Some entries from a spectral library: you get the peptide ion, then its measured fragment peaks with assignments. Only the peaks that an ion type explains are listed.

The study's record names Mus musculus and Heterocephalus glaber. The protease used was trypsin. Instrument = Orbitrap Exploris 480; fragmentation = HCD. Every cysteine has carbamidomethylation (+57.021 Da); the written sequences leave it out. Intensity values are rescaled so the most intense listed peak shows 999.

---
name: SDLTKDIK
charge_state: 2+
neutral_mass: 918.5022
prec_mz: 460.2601
m_z: [129.10, 130.09, 147.11, 175.07, 203.07, 230.15, 242.19, 260.20, 316.15, 345.18, 359.23, 375.22, 417.20, 451.26, 458.26, 503.32, 604.37, 642.31, 660.32, 717.45]
h: [999, 321, 795, 183, 289, 202, 90, 804, 129, 229, 137, 218, 115, 100, 478, 241, 705, 169, 619, 304]
ann: ["y1-H2O", "y1-NH3", "y1", "a2", "b2", "internal TK", "y2-H2O", "y2", "b3", "internal TKD", "y6^2", "y3", "b4", "p-H2O^2", "internal DLTK", "y4", "y5", "b6-H2O", "b6", "y6"]
Confidence in the match: 0.99

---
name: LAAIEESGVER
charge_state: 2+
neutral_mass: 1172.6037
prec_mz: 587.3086
m_z: [157.13, 175.12, 185.13, 243.13, 256.17, 304.16, 314.17, 385.21, 460.25, 547.28, 676.33, 787.36, 805.37, 918.45, 971.48, 989.49, 1060.52]
h: [391, 92, 543, 54, 419, 52, 51, 23, 83, 231, 387, 97, 999, 400, 30, 570, 242]
ann: ["a2", "y1", "b2", "internal IE", "b3", "y2", "internal AIE", "internal AAIE", "y4", "y5", "y6", "y7-H2O", "y7", "y8", "y9-H2O", "y9", "y10"]
Confidence in the match: 0.99

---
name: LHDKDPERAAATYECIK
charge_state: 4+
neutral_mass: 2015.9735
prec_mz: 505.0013
m_z: [110.07, 129.10, 136.08, 147.11, 251.15, 420.23, 496.22, 531.26, 549.27, 567.29, 602.81, 609.31, 635.31, 653.33, 704.85, 712.34]
h: [277, 306, 999, 239, 333, 188, 218, 394, 643, 266, 477, 207, 304, 261, 505, 252]
ann: ["imm(H)", "y1-H2O", "imm(Y)", "y1", "b2", "y3", "internal HDKD", "y4-H2O", "y4", "b10^2", "b11^2", "b5", "y16^3", "b12^2", "y12^2", "y5"]
Confidence in the match: 0.99

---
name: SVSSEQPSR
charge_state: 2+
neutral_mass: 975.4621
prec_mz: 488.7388
m_z: [159.11, 175.12, 187.11, 226.12, 256.13, 274.14, 342.18, 359.20, 469.25, 470.24, 598.30, 616.30, 703.34, 772.36, 773.35, 790.37]
h: [723, 43, 168, 12, 14, 27, 81, 148, 14, 33, 14, 97, 162, 43, 25, 999]
ann: ["a2", "y1", "b2", "internal QP", "b3-H2O", "b3", "y3-NH3", "y3", "y4-H2O", "y4-NH3", "y5-H2O", "y5", "y6", "y7-H2O", "y7-NH3", "y7"]
Confidence in the match: 0.99

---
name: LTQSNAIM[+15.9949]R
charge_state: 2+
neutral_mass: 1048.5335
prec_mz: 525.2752
m_z: [175.12, 187.14, 188.10, 197.13, 212.10, 215.14, 216.10, 230.11, 258.16, 317.15, 322.15, 325.19, 371.24, 409.20, 418.21, 435.24, 442.28, 459.73, 460.22, 506.28, 516.27, 556.32, 620.32, 643.35, 707.35, 771.41, 817.40, 818.39, 835.41, 872.46]
h: [153, 473, 27, 154, 53, 256, 43, 175, 81, 59, 239, 84, 143, 429, 33, 290, 123, 84, 58, 241, 63, 253, 312, 904, 999, 702, 43, 154, 616, 195]
ann: ["y1", "a2", "internal QS-CO", "b2-H2O", "internal TQ-H2O", "b2", "internal QS", "internal TQ", "y2-CH4SO", "internal TQS", "y2", "b3-H2O", "y3-CH4SO", "y7-H2O^2", "y7^2", "y3", "y4-CH4SO", "y8-H2O^2", "y8-NH3^2", "y4", "p-H2O^2", "y5-CH4SO", "y5", "y6-CH4SO", "y6", "y7-CH4SO", "y7-H2O", "y7-NH3", "y7", "y8-CH4SO"]
Confidence in the match: 0.99